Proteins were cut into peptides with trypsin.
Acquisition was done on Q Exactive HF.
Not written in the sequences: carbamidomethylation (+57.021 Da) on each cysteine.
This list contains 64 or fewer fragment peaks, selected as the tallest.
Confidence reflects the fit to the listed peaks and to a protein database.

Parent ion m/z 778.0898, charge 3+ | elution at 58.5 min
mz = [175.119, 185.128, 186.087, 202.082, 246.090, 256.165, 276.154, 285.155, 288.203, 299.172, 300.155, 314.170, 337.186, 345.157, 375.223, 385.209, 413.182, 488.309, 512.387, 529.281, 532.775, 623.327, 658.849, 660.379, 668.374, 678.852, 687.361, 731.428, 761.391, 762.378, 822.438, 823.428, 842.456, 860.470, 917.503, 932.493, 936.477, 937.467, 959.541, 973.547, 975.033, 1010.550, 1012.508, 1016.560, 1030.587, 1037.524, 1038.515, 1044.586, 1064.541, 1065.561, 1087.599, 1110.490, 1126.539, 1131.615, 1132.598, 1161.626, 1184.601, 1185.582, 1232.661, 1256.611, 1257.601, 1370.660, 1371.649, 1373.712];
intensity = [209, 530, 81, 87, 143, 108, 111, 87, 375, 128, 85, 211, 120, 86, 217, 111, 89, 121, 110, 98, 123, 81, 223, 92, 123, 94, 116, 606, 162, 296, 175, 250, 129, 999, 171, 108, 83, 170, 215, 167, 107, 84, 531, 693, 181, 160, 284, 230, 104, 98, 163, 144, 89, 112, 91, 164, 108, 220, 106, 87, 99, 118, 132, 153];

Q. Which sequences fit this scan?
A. ALEAPLHQLASNAGVEGSVIVEK (0.99)

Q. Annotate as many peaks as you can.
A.
185.128: b2
186.087: internal NA
202.082: internal SN
276.154: y2
314.170: b3
375.223: y3
385.209: b4
488.309: y4
623.327: b12^2
658.849: b13^2
660.379: internal PLHQLA
678.852: b14-NH3^2
687.361: b14^2
731.428: y7
842.456: b8-H2O
860.470: b8
959.541: y9
973.547: b9
1016.560: y10
1044.586: b10
1065.561: y21-H2O^2
1087.599: y11
1131.615: b11
1373.712: b14